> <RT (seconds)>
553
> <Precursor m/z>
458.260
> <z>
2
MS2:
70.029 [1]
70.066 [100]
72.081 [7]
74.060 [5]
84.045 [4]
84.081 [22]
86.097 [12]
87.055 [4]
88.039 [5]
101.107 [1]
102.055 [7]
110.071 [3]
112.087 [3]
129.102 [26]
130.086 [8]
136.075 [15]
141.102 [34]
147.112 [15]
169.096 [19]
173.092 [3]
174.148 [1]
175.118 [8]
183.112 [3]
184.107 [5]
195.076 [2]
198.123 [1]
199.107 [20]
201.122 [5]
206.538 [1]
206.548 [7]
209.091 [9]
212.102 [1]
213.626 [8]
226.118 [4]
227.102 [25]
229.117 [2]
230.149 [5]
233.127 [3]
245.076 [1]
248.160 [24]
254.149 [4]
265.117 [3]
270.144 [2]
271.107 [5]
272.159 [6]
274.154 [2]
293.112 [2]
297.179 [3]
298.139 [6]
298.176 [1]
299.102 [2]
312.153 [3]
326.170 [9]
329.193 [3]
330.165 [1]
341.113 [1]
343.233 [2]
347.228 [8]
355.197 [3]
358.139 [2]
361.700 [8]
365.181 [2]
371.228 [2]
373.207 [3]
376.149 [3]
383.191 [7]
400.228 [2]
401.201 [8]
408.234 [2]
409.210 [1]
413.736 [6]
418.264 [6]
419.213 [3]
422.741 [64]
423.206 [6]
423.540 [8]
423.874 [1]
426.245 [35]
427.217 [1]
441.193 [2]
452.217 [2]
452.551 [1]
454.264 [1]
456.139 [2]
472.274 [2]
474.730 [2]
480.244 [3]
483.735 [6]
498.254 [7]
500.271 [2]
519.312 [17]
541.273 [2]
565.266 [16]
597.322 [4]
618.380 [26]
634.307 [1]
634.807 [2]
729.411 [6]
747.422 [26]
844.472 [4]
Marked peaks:
70.066,immonium P
72.081,immonium V
74.060,immonium T
84.045,immonium E-H2O
84.081,immonium K-NH3
101.107,immonium K
102.055,immonium E
129.102,y1-H2O
130.086,y1-NH3
141.102,a2
147.112,y1
169.096,b2
173.092,int(TA)
199.107,int(PE-CO)
201.122,y4-NH3++
209.091,int(PE-H2O)
227.102,int(PE)
229.117,int(EV)
230.149,y2-H2O
248.160,y2
254.149,int(VTA-H2O)
270.144,a3
272.159,int(VTA)
298.139,b3
312.153,int(EVT-H2O)
326.170,int(PEV)
330.165,int(EVT)
347.228,y3
371.228,int(VTAV)
373.207,int(TAVT)
401.201,int(EVTA)
413.736,y8-H2O++
418.264,y4
422.741,y8++
427.217,int(PEVT)
480.244,b5-H2O
498.254,b5
519.312,y5
597.322,int(PEVTAV)
618.380,y6
729.411,y7-H2O
747.422,y7
844.472,y8
Possible sequences:
1. APEVTAVTK (prob. 0.99)
PTMs: none
Explained intensity: 70%
Bonds covered: 8 of 8
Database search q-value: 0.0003
From protein: Titin (Ttn, A2ASS6)
Residues: 24531-24539
Order not shown by the fragments: none

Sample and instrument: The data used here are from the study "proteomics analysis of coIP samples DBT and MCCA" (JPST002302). The biological source of the sample is Mus musculus. Experimental condition: genotype: wild type; treatment: anti-MCCA antibody pull-down. Protease used: trypsin. Recorded with HCD fragmentation (instrument: Q Exactive).